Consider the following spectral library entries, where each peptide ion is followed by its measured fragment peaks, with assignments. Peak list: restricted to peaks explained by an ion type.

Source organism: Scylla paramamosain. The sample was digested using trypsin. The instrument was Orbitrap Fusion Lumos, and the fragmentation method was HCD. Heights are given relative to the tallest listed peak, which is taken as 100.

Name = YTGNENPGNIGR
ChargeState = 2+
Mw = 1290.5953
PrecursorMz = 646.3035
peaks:
- 102.055 (6) (imm E)
- 112.087 (6) (imm R-NH3)
- 127.086 (12) (internal PG-CO)
- 136.076 (60) (imm Y)
- 155.081 (7) (internal PG)
- 158.092 (7) (y1-NH3)
- 159.076 (7) (internal TG)
- 172.072 (6) (internal GN)
- 175.119 (41) (y1)
- 226.082 (5) (internal NE-H2O)
- 228.134 (7) (internal NI)
- 232.140 (13) (y2)
- 237.123 (27) (a2)
- 244.093 (7) (internal NE)
- 247.107 (9) (b2-H2O)
- 265.118 (10) (b2)
- 269.124 (15) (internal NPG)
- 273.119 (4) (internal TGN)
- 304.129 (5) (b3-H2O)
- 307.174 (5) (y6++)
- 345.224 (8) (y3)
- 382.209 (6) (internal PGNI)
- 402.161 (5) (internal TGNE)
- 459.267 (5) (y4)
- 516.288 (13) (y5)
- 596.314 (11) (y6-NH3)
- 613.341 (100) (y6)
- 710.359 (8) (y7-NH3)
- 727.384 (38) (y7)
- 838.415 (9) (y8-H2O)
- 856.426 (17) (y8)
- 970.468 (8) (y9)
- 1010.465 (8) (y10-NH3)
- 1027.490 (52) (y10)
- 1128.538 (12) (y11)
Conf.: 0.99

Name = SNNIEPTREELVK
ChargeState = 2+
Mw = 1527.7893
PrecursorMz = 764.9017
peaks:
- 102.055 (24) (imm E)
- 129.102 (75) (y1-H2O)
- 130.086 (46) (y1-NH3)
- 147.113 (45) (y1)
- 202.082 (97) (b2)
- 299.099 (18) (b3-NH3)
- 316.125 (43) (b3)
- 971.551 (100) (y8)
- 1100.592 (40) (y9)
- 1142.542 (30) (a10)
- 1170.536 (47) (b10)
- 1213.680 (22) (y10)
- 1255.623 (36) (a11)
- 1283.617 (17) (b11)
Conf.: 0.99

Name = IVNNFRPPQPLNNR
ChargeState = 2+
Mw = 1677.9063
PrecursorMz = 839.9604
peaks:
- 112.087 (19) (imm R-NH3)
- 120.081 (24) (imm F)
- 158.092 (19) (y1-NH3)
- 175.119 (82) (y1)
- 185.165 (54) (a2)
- 213.160 (30) (b2)
- 272.135 (13) (y2-NH3)
- 289.162 (11) (y2)
- 323.171 (28) (internal PPQ)
- 325.187 (14) (internal PLN)
- 327.203 (14) (b3)
- 376.162 (11) (internal NNF)
- 386.179 (10) (y3-NH3)
- 441.245 (11) (b4)
- 468.258 (13) (y8++)
- 596.314 (17) (y5-NH3)
- 613.341 (33) (y5)
- 716.420 (12) (a6)
- 744.414 (21) (b6)
- 918.479 (27) (y8-NH3)
- 935.504 (91) (y8)
- 936.508 (100) (y8 M+1)
- 1038.583 (18) (a9)
- 1066.580 (10) (b9)
- 1074.578 (10) (y9-NH3)
Conf.: 0.99

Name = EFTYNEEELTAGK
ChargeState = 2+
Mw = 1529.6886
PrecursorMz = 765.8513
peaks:
- 102.055 (14) (a1)
- 120.081 (55) (imm F)
- 129.102 (66) (y1-H2O)
- 130.086 (17) (y1-NH3)
- 136.076 (100) (imm Y)
- 147.113 (20) (y1)
- 204.134 (23) (y2)
- 249.123 (60) (a2)
- 259.108 (19) (b2-H2O)
- 275.171 (19) (y3)
- 277.118 (13) (b2)
- 360.155 (15) (b3-H2O)
- 373.136 (10) (internal NEE)
- 376.219 (25) (y4)
- 489.303 (16) (y5)
- 502.177 (10) (internal NEEE)
- 618.345 (11) (y6)
- 876.428 (10) (y8)
- 973.445 (10) (y9-NH3)
- 990.472 (15) (y9)
Conf.: 0.99

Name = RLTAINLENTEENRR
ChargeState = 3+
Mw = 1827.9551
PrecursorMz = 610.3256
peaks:
- 102.055 (13) (imm E)
- 112.087 (16) (imm R-NH3)
- 127.087 (10) (b2-NH3++)
- 157.108 (11) (y1-H2O)
- 158.092 (8) (y1-NH3)
- 175.119 (60) (y1)
- 200.139 (10) (internal IN-CO)
- 223.135 (21) (y3++)
- 228.134 (11) (internal IN)
- 253.166 (7) (b2-NH3)
- 287.657 (14) (y4++)
- 414.282 (11) (a4)
- 425.251 (10) (b4-NH3)
- 428.236 (11) (y3-NH3)
- 442.277 (56) (b4)
- 459.723 (24) (y7++)
- 527.366 (21) (a5)
- 538.334 (10) (b5-NH3)
- 555.361 (50) (b5)
- 557.278 (14) (y4-NH3)
- 604.322 (9) (prec-H2O+++)
- 604.650 (40) (prec-NH3+++)
- 628.341 (17) (b11++)
- 641.409 (12) (a6)
- 652.377 (24) (b6-NH3)
- 669.404 (100) (b6)
- 686.321 (17) (y5-NH3)
- 729.868 (8) (y12++)
- 754.493 (29) (a7)
- 780.392 (19) (y13++)
- 782.488 (21) (b7)
- 787.369 (15) (y6-NH3)
- 828.424 (12) (y14-NH3++)
- 836.934 (31) (y14++)
- 883.536 (17) (a8)
- 894.504 (8) (b8-NH3)
- 901.412 (28) (y7-NH3)
- 911.531 (24) (b8)
- 918.441 (8) (y7)
- 1025.574 (7) (b9)
- 1030.455 (18) (y8-NH3)
Conf.: 0.99

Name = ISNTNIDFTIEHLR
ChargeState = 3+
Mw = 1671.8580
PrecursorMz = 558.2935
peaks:
- 110.071 (27) (imm H)
- 120.081 (36) (imm F)
- 173.129 (25) (a2)
- 175.119 (33) (y1)
- 183.113 (8) (b2-H2O)
- 187.144 (6) (internal TI-CO)
- 188.103 (8) (internal NT-CO)
- 198.087 (10) (internal NT-H2O)
- 200.139 (18) (internal NI-CO)
- 201.123 (18) (b2)
- 202.082 (25) (internal SN)
- 215.139 (5) (internal TI)
- 216.098 (41) (internal NT)
- 223.155 (5) (internal HL-CO)
- 228.134 (7) (internal NI)
- 249.098 (6) (internal EH-H2O)
- 251.150 (8) (internal HL)
- 267.109 (11) (internal EH)
- 285.119 (10) (internal SNT-H2O)
- 288.203 (17) (y2)
- 303.130 (8) (internal SNT)
- 330.141 (5) (internal NTN)
- 343.161 (5) (internal NID)
- 380.193 (9) (internal IEH)
- 408.236 (12) (y3-NH3)
- 417.173 (6) (internal SNTN)
- 425.262 (43) (y3)
- 530.256 (5) (b5)
- 537.276 (5) (y4-NH3)
- 554.304 (51) (y4)
- 667.388 (42) (y5)
- 768.436 (58) (y6)
- 897.493 (6) (y7-H2O)
- 898.486 (7) (y7-NH3)
- 915.504 (69) (y7)
- 1012.521 (9) (y8-H2O)
- 1013.512 (12) (y8-NH3)
- 1030.532 (100) (y8)
- 1143.616 (25) (y9)
- 1240.635 (5) (y10-NH3)
- 1257.659 (17) (y10)
Conf.: 0.99